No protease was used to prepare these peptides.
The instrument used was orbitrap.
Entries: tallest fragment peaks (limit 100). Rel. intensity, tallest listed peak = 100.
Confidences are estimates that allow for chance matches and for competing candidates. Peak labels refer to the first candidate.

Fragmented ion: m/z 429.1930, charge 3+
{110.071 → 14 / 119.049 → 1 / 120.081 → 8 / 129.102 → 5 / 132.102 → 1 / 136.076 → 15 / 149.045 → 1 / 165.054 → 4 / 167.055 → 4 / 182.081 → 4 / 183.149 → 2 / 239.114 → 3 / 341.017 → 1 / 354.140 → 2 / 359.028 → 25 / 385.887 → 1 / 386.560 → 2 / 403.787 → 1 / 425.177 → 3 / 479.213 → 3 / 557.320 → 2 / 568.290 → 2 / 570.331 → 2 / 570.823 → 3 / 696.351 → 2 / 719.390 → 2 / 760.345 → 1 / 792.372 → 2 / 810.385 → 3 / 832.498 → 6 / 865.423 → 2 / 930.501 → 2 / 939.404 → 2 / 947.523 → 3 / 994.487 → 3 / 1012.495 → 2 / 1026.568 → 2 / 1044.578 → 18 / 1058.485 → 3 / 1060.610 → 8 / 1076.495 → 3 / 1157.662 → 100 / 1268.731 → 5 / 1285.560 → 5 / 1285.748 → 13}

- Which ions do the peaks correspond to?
  - immonium Y, 136.076
- immonium H, 110.071
- immonium F, 120.081
- prec, 1285.560
- y1, 182.081
- b8++, 479.213
- b4, 425.177
- b7, 810.385
- b2, 239.114
- b3, 354.140
- b7-H2O, 792.372
- b8-H2O, 939.404
- y4-CH4SO, 568.290
- y5-CH4SO, 696.351
- y5, 760.345

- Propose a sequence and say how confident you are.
  #1 HTDATQRM(ox)FY (99%)

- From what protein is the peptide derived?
  Protein APCDD1 (APCDD1, Q8J025), residues 236 to 245.

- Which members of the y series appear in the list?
  y1 and y5.

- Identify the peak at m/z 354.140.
  The signal at m/z 354.140 corresponds to b3, namely the first 3 residues (HTD), charge 1+.

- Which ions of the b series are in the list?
  b2, b3, b4, b7 and b8.